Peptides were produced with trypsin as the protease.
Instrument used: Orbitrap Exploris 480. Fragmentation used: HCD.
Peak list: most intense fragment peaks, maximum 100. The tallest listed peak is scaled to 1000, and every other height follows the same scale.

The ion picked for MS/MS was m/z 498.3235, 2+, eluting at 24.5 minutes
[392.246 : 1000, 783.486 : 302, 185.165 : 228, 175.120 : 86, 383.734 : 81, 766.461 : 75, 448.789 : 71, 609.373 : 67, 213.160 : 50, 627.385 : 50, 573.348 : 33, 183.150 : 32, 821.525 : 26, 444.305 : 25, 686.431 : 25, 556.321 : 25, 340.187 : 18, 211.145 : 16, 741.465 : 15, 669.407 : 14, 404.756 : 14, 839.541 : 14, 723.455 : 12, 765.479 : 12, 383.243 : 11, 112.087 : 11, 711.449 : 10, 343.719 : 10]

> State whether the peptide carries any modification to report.
None.

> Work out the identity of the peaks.
175.120: y1, 444.305: y3, 573.348: y4, 686.431: y5, 343.719: y5++, 783.486: y6, 392.246: y6++, 448.789: y7++, 213.160: b2, 821.525: b7, 556.321: y4-NH3, 669.407: y5-NH3, 765.479: y6-H2O, 766.461: y6-NH3, 383.243: y6-H2O++, 383.734: y6-NH3++, 185.165: a2, 183.150: int IP-CO, 211.145: int IP, 340.187: int PIE, 609.373: int PIELR, 112.087: R-NH3 immonium

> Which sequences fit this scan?
VIPIELRR
Chance of being right: 0.99

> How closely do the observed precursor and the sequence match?
Taking 498.3217 as the calculated m/z, the error equals +3.7 ppm.